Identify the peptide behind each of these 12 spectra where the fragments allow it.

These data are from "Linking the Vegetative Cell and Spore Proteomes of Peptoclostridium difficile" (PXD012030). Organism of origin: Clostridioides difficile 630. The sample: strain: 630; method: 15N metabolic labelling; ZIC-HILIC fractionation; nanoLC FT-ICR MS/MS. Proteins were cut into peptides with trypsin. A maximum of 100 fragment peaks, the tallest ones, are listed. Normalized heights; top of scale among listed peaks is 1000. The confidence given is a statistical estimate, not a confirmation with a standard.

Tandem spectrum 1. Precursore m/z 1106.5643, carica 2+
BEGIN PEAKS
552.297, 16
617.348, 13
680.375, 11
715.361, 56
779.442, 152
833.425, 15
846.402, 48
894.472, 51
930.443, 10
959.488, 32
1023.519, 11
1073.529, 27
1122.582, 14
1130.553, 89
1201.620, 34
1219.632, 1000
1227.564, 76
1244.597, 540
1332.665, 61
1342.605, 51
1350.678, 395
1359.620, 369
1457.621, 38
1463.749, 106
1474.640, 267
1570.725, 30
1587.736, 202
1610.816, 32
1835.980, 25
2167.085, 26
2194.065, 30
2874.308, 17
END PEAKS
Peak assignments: 552.297 (y4), 715.361 (y5 +Y), 846.402 (y6 +M), 959.488 (y7 +L), 1073.529 (y8 +N), 1130.553 (y9 +G), 1244.597 (y10 +N), 1359.620 (y11 +D), 1474.640 (y12 +D), 1587.736 (y13 +L), 1227.564 (y10-NH3), 1342.605 (y11-NH3), 1457.621 (y12-NH3)
Assignment: LNSLPVLDDNGNLMYMVFR with an M+1 precursor (confidence 95%); alternatively LN[Deamidated]SLPVLDDNGNLMYMVFR (confidence 5%)
Theoretical neutral mass: 2210.0864 Da
Matched intensity: 47%

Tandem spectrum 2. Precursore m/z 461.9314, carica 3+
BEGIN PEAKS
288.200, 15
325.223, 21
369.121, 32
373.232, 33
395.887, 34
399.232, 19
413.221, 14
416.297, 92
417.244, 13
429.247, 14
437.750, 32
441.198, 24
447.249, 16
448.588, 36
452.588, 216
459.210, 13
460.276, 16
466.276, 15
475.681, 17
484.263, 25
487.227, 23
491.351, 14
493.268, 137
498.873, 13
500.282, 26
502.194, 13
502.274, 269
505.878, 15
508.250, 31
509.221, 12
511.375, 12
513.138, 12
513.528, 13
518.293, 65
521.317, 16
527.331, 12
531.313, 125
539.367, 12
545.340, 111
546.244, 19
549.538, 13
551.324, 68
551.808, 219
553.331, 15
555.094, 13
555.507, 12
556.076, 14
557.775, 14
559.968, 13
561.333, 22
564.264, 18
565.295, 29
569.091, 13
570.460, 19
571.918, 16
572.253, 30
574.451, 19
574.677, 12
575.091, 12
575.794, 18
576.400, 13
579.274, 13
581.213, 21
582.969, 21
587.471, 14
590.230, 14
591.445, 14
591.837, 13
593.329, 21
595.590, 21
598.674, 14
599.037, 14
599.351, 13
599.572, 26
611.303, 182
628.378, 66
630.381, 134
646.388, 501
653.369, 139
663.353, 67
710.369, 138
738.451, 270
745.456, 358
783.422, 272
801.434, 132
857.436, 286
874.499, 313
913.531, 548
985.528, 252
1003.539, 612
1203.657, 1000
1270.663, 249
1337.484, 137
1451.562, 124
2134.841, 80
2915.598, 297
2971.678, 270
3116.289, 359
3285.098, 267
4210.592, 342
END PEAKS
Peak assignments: 646.388 (y6), 745.456 (y7 +V), 373.232 (y7^2+), 874.499 (y8 +E), 437.750 (y8^2+), 1003.539 (y9 +E), 502.274 (y9^2+), 429.247 (y4-NH3), 628.378 (y6-H2O), 985.528 (y9-H2O), 493.268 (y9-H2O^2+)
Assignment: GIPIEEVLSSLAR (confidence 65%)

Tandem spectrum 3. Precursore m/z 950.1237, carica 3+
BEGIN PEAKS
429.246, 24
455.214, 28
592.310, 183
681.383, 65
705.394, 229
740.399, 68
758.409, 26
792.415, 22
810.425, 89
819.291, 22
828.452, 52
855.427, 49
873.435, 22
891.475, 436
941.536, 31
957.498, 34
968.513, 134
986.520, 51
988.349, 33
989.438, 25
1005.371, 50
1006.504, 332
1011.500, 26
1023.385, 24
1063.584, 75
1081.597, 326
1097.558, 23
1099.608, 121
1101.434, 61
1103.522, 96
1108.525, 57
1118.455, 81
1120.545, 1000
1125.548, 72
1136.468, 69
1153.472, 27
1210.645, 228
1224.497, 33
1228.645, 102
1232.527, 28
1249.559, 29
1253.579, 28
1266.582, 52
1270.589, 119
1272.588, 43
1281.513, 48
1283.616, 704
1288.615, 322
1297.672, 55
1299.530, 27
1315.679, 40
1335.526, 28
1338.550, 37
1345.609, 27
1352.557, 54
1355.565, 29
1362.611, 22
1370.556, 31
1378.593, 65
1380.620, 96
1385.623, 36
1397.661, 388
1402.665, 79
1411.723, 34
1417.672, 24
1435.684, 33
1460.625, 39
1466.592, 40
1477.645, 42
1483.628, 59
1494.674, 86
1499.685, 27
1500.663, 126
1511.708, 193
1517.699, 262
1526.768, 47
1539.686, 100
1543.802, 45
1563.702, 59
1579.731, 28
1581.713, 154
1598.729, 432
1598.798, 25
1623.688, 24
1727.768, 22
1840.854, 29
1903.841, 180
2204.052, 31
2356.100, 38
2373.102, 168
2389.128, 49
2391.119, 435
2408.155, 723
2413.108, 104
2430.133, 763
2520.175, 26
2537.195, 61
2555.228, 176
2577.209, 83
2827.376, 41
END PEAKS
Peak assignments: 429.246 (y4), 592.310 (y5 +Y), 705.394 (y6 +L), 891.475 (y7 +W), 1006.504 (y8 +D), 1120.545 (y9 +N), 1283.616 (y10 +Y), 1397.661 (y11 +N), 1511.708 (y12 +N), 1598.729 (y13 +S), 1727.768 (y14 +E), 1840.854 (y15 +I), 2204.052 (y18 +LD[Cation:Na]L), 2430.133 (y20 +PE), 2577.209 (y21 +F), 758.409 (b7), 1103.522 (y9-NH3), 1266.582 (y10-NH3), 1380.620 (y11-NH3), 1494.674 (y12-NH3), 1581.713 (y13-NH3), 2413.108 (y20-NH3), 740.399 (b7-H2O)
Assignment: GTLFPELDLIESNNYNDWLYANPK + a sodium ion in place of a proton (+21.982 Da) (site open) (confidence 90%)

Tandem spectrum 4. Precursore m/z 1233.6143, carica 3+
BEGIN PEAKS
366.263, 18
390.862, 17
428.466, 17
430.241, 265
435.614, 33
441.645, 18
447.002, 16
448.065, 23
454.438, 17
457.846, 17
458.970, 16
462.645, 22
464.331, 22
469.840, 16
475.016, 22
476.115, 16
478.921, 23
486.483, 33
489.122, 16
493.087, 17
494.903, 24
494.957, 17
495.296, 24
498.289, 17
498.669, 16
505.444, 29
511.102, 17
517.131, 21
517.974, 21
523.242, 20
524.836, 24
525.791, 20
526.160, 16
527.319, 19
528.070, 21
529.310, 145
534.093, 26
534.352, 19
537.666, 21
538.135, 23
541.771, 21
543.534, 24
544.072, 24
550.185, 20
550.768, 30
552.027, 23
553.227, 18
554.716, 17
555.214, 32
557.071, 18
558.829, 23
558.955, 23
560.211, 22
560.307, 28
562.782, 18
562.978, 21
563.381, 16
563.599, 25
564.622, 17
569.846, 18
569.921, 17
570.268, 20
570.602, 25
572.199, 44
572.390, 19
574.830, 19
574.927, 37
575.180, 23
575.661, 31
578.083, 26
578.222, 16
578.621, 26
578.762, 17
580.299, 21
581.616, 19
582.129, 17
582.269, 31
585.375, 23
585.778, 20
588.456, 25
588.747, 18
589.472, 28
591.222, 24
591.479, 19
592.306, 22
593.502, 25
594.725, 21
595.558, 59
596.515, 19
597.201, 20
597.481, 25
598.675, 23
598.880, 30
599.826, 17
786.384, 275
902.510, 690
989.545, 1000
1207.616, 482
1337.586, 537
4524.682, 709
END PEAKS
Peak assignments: 430.241 (y4), 529.310 (y5 +V), 902.510 (y8 +PYL), 989.545 (y9 +S), 1207.616 (y11 +SM), 786.384 (b8-H2O)
Assignment: SVSMASQLIALGDADIMLVGGAENM[Oxidation]SMSPYLVPSAR with an M+1 precursor (confidence 30%); alternatively SVSMASQLIALGDADIM[Oxidation]LVGGAENMSMSPYLVPSAR with an M+1 precursor (confidence 20%)

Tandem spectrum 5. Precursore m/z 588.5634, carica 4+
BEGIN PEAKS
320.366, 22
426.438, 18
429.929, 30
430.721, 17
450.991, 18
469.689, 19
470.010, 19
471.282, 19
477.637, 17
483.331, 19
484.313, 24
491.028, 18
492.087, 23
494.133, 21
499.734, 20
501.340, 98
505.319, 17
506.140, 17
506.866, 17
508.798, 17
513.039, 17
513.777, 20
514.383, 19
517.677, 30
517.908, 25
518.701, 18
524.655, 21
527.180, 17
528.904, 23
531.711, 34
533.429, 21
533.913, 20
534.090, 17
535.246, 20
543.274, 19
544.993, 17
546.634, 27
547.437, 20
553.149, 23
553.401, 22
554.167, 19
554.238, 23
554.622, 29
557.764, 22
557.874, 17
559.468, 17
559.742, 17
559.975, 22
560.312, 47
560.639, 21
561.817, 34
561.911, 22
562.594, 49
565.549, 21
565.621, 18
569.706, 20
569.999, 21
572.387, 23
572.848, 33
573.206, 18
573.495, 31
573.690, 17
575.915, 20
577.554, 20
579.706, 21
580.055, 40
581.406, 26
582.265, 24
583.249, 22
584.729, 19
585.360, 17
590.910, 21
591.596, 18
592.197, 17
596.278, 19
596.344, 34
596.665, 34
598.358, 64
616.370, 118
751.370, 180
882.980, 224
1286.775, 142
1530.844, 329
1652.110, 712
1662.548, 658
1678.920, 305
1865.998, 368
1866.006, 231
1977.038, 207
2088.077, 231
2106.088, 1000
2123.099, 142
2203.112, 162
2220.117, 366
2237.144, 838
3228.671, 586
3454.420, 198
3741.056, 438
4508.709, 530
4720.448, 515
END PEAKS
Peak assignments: 501.340 (y4), 616.370 (y5 +D), 1286.775 (y11), 1530.844 (y13 +ED), 559.975 (y14^3+ +F), 882.980 (y15^2+ +S), 1865.998 (y16 +T), 2123.099 (y18 +EQ), 2237.144 (y19 +N), 483.331 (y4-H2O), 484.313 (y4-NH3), 598.358 (y5-H2O), 1977.038 (y17-NH3), 2106.088 (y18-NH3), 2220.117 (y19-NH3), 560.312 (y14^3+ isotope)
Assignment: INEQTSFEDAKETIKDQLLK with an M+1 precursor (confidence 80%); alternatively IN[Deamidated]EQTSFEDAKETIKDQLLK (confidence 10%)

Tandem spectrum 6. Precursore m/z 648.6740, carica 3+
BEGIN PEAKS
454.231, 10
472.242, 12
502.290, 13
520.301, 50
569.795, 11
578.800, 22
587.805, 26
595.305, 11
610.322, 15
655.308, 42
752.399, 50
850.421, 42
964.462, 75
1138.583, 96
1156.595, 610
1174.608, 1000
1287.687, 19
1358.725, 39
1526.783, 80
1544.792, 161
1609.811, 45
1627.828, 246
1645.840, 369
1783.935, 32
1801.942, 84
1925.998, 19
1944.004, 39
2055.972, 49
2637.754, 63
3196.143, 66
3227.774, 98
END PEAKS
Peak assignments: 520.301 (y4), 850.421 (y8), 964.462 (y9 +N), 1174.608 (y11 +PI), 587.805 (y11^2+), 1287.687 (y12 +I), 1358.725 (y13 +A), 1544.792 (y15 +GE), 1645.840 (y16 +T), 1801.942 (y18 +GV), 502.290 (y4-H2O), 1156.595 (y11-H2O), 578.800 (y11-H2O^2+), 1526.783 (y15-H2O), 1627.828 (y16-H2O), 752.399 (b9-H2O), 1944.004 (parent)
Assignment: AAGVTGEAIPINGGTN[Deamidated]HVHK (confidence 85%)
Theoretical neutral mass: 1942.9861 Da
Matched intensity: 84%

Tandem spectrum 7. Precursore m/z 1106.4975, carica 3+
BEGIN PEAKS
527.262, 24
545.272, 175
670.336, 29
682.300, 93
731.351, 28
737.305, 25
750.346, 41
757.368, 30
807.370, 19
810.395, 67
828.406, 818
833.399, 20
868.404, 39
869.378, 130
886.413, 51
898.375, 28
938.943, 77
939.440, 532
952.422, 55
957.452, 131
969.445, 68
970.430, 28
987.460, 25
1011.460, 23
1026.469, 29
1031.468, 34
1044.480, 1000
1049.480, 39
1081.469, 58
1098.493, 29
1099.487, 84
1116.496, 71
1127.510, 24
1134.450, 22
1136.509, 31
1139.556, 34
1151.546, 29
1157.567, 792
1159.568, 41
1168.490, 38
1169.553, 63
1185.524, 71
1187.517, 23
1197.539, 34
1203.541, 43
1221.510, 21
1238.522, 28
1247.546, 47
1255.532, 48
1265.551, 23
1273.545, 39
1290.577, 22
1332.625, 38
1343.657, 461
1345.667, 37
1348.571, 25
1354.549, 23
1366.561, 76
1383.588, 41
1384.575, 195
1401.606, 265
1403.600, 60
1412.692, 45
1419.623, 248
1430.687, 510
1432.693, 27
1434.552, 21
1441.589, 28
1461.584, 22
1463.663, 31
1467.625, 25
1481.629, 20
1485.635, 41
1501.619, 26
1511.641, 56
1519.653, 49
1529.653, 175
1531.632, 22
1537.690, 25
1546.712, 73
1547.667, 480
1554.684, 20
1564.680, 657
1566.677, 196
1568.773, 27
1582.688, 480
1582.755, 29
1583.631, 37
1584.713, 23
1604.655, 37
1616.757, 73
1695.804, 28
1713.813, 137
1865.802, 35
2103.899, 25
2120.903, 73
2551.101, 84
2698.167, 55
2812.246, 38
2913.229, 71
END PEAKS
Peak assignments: 545.272 (y4), 731.351 (y5 +W), 828.406 (y6 +P), 957.452 (y7 +E), 1044.480 (y8 +S), 1157.567 (y9 +I), 1343.657 (y10 +W), 1430.687 (y11 +S), 1616.757 (y12 +W), 1713.813 (y13 +P), 938.943 (y14^2+ +Y), 1247.546 (y19^2+), 2551.101 (y20 +G), 2698.167 (y21 +F), 2812.246 (y22 +N), 2913.229 (y23 +T), 987.460 (b9), 1116.496 (b10 +E), 1203.541 (b11 +S), 1290.577 (b12 +S), 1441.589 (b13 +E[Cation:Na]), 1604.655 (b14 +Y), 527.262 (y4-H2O), 810.395 (y6-H2O), 939.440 (y7-H2O), 1026.469 (y8-H2O), 1139.556 (y9-H2O), 1695.804 (y13-H2O), 1238.522 (y19-H2O^2+), 750.346 (b7-NH3), 807.370 (b8-NH3), 969.445 (b9-H2O), 970.430 (b9-NH3), 1098.493 (b10-H2O), 1099.487 (b10-NH3), 1185.524 (b11-H2O), 1273.545 (b12-NH3), 670.336 (internal-PWSWI), 682.300 (internal-PWPWD), 757.368 (internal-PWSWIS)
Assignment: YGALTNFGYESSEYPWSWISEPWPWDK with a sodium ion in place of a proton (+21.982 Da); the site is not settled (confidence 90%)

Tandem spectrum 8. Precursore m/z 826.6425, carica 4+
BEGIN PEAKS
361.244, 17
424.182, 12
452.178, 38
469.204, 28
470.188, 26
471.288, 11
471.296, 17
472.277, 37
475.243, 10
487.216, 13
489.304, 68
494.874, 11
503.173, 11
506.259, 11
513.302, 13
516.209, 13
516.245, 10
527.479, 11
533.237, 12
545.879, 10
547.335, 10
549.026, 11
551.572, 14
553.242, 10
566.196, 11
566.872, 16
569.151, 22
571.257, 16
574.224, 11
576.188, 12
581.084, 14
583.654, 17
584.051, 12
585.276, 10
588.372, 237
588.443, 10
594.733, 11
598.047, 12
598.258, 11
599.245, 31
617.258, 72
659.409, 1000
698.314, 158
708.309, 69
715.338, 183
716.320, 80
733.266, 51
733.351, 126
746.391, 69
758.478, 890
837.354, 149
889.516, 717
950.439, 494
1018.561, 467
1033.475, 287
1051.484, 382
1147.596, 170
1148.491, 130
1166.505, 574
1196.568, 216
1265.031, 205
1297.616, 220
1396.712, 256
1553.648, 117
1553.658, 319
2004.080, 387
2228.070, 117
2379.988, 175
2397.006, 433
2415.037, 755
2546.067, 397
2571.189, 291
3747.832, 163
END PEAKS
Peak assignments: 361.244 (y3 +ITK), 489.304 (y4 +Q), 588.372 (y5 +V), 659.409 (y6 +A), 758.478 (y7 +V), 889.516 (y8 +M), 1018.561 (y9 +E), 1147.596 (y10 +E), 2571.189 (y23), 487.216 (b5), 733.351 (b7 +FV), 2415.037 (b22), 2546.067 (b23 +M), 471.296 (y4-H2O), 472.277 (y4-NH3), 469.204 (b5-H2O), 470.188 (b5-NH3), 617.258 (b6-NH3), 715.338 (b7-H2O), 716.320 (b7-NH3), 2397.006 (b22-H2O), 1265.031 (b23-NH3^2+), 708.309 (internal-PTGEWH)
Assignment: NGDTVFVPTGEWHEITN[Deamidated]GSNEEMVAVQITK (confidence 60%); alternatively NGDTVFVPTGEWHEITNGSN[Deamidated]EEMVAVQITK (confidence 10%)

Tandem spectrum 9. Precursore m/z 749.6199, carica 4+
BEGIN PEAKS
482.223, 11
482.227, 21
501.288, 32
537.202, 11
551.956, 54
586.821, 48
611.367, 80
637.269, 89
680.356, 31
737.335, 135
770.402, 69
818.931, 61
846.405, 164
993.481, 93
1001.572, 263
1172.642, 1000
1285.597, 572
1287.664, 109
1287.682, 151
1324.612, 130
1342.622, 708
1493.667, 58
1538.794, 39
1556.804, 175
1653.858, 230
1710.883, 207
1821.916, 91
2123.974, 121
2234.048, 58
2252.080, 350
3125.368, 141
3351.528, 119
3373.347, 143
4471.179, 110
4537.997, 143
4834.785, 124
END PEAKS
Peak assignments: 611.367 (y5), 1001.572 (y9), 501.288 (y9^2+), 1172.642 (y11 +GN), 586.821 (y11^2+), 1287.664 (y12 +N[Deamidated]), 1556.804 (y15 +PTA), 1653.858 (y16 +P), 551.956 (y16^3+), 1710.883 (y17 +G), 846.405 (b8), 993.481 (b9 +F), 1285.597 (b11 +YE), 1538.794 (y15-H2O), 770.402 (y15-NH3^2+), 1821.916 (y18-H2O), 482.227 (internal-PPTAN[Deamidated])
Assignment: GKDDPSFVFYEGPPTAN[Deamidated]GNPGVHHVLSR (confidence 90%)
Theoretical neutral mass: 2994.4260 Da
Matched intensity: 55%

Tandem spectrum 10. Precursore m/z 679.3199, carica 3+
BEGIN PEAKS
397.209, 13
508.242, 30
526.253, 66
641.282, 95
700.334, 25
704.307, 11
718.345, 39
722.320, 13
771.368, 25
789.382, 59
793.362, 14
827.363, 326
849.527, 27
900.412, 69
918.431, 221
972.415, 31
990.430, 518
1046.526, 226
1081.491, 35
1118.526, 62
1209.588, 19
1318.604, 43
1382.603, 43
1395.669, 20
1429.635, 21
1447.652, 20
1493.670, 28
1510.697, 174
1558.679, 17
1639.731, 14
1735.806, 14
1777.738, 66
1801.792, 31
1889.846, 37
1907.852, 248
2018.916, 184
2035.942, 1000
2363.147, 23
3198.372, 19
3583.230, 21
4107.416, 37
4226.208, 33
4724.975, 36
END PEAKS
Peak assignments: 397.209 (y3 +YSK), 526.253 (y4 +E), 641.282 (y5 +D), 827.363 (y6 +W), 990.430 (y7 +Y), 1118.526 (y8 +K), 1318.604 (y10 +AE), 1447.652 (y11 +E), 1907.852 (y14 +LW[Dioxidation]E), 718.345 (b5), 789.382 (b6 +A), 918.431 (b7 +E), 1046.526 (b8 +K), 1209.588 (b9 +Y), 1395.669 (b10 +W), 1510.697 (b11 +D), 1639.731 (b12 +E), 1889.846 (b14 +YS), 508.242 (y4-H2O), 972.415 (y7-H2O), 1429.635 (y11-H2O), 1558.679 (y12-H2O), 1777.738 (y13-NH3), 700.334 (b5-H2O), 771.368 (b6-H2O), 900.412 (b7-H2O), 1493.670 (b11-NH3), 2035.942 (parent)
Assignment: KLW[Dioxidation]EEAEKYWDEYSK (confidence 90%)
Theoretical neutral mass: 2034.9211 Da
Matched intensity: 87%

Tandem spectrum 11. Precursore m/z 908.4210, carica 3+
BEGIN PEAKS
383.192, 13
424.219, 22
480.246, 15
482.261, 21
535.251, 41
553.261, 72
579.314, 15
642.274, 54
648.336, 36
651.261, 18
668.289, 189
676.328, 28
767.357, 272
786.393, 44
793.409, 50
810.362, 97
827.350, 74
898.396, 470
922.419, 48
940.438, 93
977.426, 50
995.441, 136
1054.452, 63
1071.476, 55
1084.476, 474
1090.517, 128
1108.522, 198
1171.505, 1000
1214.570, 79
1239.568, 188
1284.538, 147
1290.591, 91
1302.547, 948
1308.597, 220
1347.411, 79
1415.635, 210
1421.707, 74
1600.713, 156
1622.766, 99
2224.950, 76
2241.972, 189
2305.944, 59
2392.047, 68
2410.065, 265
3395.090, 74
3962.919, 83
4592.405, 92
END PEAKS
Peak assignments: 424.219 (y3 +YNK), 553.261 (y4 +E), 668.289 (y5 +D), 767.357 (y6 +V), 898.396 (y7 +M), 1084.476 (y8 +W), 1171.505 (y9 +S), 1302.547 (y10 +M), 1415.635 (y11 +I), 1600.713 (y13 +GQ), 2241.972 (y19), 2410.065 (y21 +PA), 482.261 (b5), 579.314 (b6 +P), 793.409 (b8 +DV), 1308.597 (b13), 535.251 (y4-H2O), 651.261 (y5-NH3), 1284.538 (y10-H2O), 2224.950 (y19-NH3), 2392.047 (y21-H2O), 676.328 (b7-H2O), 1290.591 (b13-H2O), 383.192 (internal-DVPA), 480.246 (internal-PAPDV), 642.274 (internal-PDVNTN[Deamidated])
Assignment: VDVPAPDVNTN[Deamidated]GQIMSWMVDEYNK (confidence 85%); alternatively VDVPAPDVN[Deamidated]TNGQIMSWMVDEYNK (confidence 15%)
Theoretical neutral mass: 2722.2255 Da
Matched intensity: 74%

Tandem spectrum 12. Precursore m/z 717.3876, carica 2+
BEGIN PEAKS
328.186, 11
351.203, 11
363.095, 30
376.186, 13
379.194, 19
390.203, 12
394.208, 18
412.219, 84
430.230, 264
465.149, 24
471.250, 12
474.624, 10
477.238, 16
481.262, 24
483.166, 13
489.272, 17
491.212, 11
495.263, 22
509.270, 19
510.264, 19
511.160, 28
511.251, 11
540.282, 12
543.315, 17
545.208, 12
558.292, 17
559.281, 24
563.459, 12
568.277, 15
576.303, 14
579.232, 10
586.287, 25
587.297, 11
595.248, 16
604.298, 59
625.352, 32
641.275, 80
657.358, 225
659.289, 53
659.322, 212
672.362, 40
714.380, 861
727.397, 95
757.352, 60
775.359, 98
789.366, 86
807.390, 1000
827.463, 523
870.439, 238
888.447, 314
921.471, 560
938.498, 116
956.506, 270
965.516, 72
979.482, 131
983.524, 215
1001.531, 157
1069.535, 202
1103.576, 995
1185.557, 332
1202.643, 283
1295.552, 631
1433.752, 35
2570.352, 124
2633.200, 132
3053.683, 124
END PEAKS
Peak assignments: 430.230 (y4), 543.315 (y5 +I), 657.358 (y7 +GG), 714.380 (y8 +G), 827.463 (y9 +I), 956.506 (y10 +E), 1103.576 (y11 +F), 1202.643 (y12 +V), 328.186 (b3 +DIV), 604.298 (b5 +FE), 888.447 (b9), 1001.531 (b10 +I), 412.219 (y4-H2O), 938.498 (y10-H2O), 586.287 (b5-H2O), 870.439 (b9-H2O), 983.524 (b10-H2O), 576.303 (a5), 376.186 (internal-VFE), 390.203 (internal-FEI), 489.272 (internal-IVFE)
Assignment: DIVFEIGGGIPEGK with an M+3 precursor (confidence 99%)
Theoretical neutral mass: 1429.7453 Da
Matched intensity: 51%